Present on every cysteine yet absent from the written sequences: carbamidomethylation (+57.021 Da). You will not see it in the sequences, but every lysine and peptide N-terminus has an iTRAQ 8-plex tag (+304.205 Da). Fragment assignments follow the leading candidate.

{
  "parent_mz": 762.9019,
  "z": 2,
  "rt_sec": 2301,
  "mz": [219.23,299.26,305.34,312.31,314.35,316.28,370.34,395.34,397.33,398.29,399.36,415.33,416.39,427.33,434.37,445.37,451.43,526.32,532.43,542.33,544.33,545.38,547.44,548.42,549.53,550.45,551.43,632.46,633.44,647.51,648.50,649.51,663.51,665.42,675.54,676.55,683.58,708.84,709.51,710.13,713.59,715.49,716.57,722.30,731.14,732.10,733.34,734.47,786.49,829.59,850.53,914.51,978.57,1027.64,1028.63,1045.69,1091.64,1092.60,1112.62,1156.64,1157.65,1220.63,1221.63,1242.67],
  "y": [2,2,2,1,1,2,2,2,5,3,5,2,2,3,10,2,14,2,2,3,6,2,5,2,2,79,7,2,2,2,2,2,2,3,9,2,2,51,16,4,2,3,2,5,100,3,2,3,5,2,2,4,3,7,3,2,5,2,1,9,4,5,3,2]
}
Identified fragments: y3 = 416.39; y5 = 632.46; y7 = 850.53; y8 = 978.57; b1 = 434.37; b2 = 547.44; b3 = 675.54; y3-NH3 = 399.36; b8-NH3 = 1220.63; b2 isotope = 548.42; b3 isotope = 676.55; b8-NH3 isotope = 1221.63
Proposed sequence: ELQAM[Oxidation]SEQLR
Estimated confidence: probable, 90%
Lower-ranked matches: none found
Molecular formula: C56[13C]7H109N18[15N]O22S | Error: -1.8 ppm | Explained intensity: 11% | Bond coverage: 5 of 9 | Observed mass: 1523.789 Da

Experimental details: Source species: Rattus rattus. Sample conditions: material: INS-1E insulinoma cells; strain: INS-1E. enzyme=trypsin. Measured on LTQ Orbitrap Velos (CID). Fragment m/z values are accurate only to about 0.5.